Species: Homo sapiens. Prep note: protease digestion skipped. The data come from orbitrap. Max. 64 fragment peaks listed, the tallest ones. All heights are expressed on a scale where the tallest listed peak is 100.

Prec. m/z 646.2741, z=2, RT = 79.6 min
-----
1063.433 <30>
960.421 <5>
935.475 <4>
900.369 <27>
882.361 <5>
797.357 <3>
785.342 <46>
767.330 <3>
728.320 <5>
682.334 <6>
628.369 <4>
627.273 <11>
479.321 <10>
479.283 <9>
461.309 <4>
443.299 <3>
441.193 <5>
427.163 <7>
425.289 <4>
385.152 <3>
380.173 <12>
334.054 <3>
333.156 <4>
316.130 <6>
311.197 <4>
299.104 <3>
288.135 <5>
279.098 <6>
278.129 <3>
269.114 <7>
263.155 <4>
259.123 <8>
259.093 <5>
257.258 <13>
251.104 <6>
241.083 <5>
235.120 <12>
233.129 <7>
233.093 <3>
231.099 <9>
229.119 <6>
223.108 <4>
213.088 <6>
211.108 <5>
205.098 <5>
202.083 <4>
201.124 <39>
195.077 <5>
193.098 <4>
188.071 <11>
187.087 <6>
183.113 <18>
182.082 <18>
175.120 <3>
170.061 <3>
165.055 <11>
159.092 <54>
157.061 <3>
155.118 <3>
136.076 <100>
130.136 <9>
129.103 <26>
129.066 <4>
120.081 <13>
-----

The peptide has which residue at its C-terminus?
Cysteine, C.

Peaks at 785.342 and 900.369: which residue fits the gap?
The step is 115.027; aspartate (D) has residue mass 115.027 and matches it.

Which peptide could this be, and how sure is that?
EVYDGTWYRC
How sure: 99%
Other candidates: none close

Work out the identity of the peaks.
| m/z | ion |
|---|---|
| 278.129 | y2 |
| 441.193 | y3 |
| 627.273 | y4 |
| 728.320 | y5 |
| 785.342 | y6 |
| 900.369 | y7 |
| 1063.433 | y8 |
| 229.119 | b2 |
| 767.330 | y6-H2O |
| 882.361 | y7-H2O |
| 211.108 | b2-H2O |
| 201.124 | a2 |
| 251.104 | internal-YD-CO |
| 279.098 | internal-YD |
| 288.135 | internal-TW |
| 136.076 | imm(Y) |
| 159.092 | imm(W) |

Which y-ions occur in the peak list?
y2, y3, y4, y5, y6, y7 and y8.

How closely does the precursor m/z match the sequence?
Taking 646.2742 as the calculated m/z, the error equals -0.2 ppm.

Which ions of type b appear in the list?
b2.

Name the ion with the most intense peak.
The ion at m/z 136.076 is imm(Y), corresponding to the immonium ion of tyrosine.